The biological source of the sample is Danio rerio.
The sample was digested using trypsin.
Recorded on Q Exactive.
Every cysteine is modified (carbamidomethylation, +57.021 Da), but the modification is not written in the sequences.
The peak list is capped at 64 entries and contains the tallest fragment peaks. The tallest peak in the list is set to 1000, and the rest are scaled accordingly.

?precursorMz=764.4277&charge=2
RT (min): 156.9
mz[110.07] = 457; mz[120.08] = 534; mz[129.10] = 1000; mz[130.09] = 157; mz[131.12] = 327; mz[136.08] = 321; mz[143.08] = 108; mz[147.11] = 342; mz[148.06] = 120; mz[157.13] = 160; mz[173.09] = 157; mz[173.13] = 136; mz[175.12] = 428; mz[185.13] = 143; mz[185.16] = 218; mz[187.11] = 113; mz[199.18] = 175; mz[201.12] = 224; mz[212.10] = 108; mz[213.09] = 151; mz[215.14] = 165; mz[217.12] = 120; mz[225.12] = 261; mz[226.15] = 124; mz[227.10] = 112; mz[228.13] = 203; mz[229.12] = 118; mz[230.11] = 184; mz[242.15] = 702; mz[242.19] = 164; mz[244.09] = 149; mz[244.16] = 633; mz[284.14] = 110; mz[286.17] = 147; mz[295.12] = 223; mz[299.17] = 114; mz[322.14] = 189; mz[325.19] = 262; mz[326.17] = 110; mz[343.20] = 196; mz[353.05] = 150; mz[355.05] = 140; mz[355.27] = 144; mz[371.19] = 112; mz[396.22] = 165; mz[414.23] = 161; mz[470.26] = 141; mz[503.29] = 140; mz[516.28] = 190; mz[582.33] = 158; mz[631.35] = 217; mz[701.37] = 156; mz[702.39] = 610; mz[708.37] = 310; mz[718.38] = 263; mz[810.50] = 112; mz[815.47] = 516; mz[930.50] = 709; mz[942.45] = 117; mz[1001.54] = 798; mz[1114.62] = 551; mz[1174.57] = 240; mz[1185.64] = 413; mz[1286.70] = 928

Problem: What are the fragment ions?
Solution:
- y1, 175.12
- y4, 503.29
- y5, 631.35
- y6, 702.39
- y7, 815.47
- y8, 930.50
- y9, 1001.54
- y10, 1114.62
- y11, 1185.64
- y12, 1286.70
- b2, 242.15
- b3, 343.20
- b4, 414.23
- b2-NH3, 225.12
- b3-H2O, 325.19
- b3-NH3, 326.17
- b4-H2O, 396.22
- internal AL-CO, 157.13
- internal TA, 173.09
- internal AL, 185.13
- internal DI-CO, 201.12
- internal QT-H2O, 212.10
- internal DI, 229.12
- internal QT, 230.11
- internal TAL, 286.17
- internal ALAD, 371.19

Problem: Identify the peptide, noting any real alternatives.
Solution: IQTALADIAQSQLR
How sure: confident
Could also be: none found